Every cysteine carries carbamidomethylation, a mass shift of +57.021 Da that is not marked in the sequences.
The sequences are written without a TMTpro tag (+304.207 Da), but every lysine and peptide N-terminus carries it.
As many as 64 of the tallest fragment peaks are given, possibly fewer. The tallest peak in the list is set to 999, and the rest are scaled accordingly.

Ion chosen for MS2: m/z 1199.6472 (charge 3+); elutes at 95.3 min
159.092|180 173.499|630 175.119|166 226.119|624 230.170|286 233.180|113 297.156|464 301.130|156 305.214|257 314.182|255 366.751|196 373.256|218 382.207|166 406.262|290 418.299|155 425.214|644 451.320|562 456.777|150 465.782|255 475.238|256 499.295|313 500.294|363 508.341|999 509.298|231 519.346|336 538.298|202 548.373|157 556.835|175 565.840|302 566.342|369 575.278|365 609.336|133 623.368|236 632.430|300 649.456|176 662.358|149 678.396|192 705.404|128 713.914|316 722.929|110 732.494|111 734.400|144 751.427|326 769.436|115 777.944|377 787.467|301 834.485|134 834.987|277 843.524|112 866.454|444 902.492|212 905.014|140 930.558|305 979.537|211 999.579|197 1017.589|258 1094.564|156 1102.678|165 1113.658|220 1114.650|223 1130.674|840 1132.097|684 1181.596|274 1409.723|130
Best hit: TILM(+15.99)QSSLPQAQLASIWNLSDIDQDGK
Confidence: good, 90%
Next best: n/a
Modified residues: oxidation on M4
Molecular formula: C145[13C]14H260N36[15N]4O51S
Calculated mass: 3595.9053 Da
Mass error: +4.0 ppm
Bond coverage: 12 of 26
Stretches of unproven order: Q5-L19
Peak annotations: [(508.341, "y2"), (1130.674, "b8-CH4SO"), (425.214, "y5-NH3²⁺"), (451.320, "y1"), (297.156, "internal-PQA"), (866.454, "y5"), (519.346, "b2"), (751.427, "y4"), (930.558, "b6-CH4SO"), (632.430, "b3"), (406.262, "b1"), (1181.596, "y8"), (1017.589, "b7-CH4SO"), (305.214, "intact tag"), (623.368, "y3"), (979.537, "y6"), (538.298, "internal-PQAQL"), (159.092, "Imm-W"), (1094.564, "y7"), (734.400, "y4-NH3"), (609.336, "internal-PQAQLA"), (1409.723, "y23²⁺"), (843.524, "b5-CH4SO")]

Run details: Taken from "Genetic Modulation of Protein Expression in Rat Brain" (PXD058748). Sample species: Rattus norvegicus. Conditions of this sample: material: whole brain. The peptides result from digestion with trypsin. Fragmentation: HCD; instrument: Orbitrap Fusion.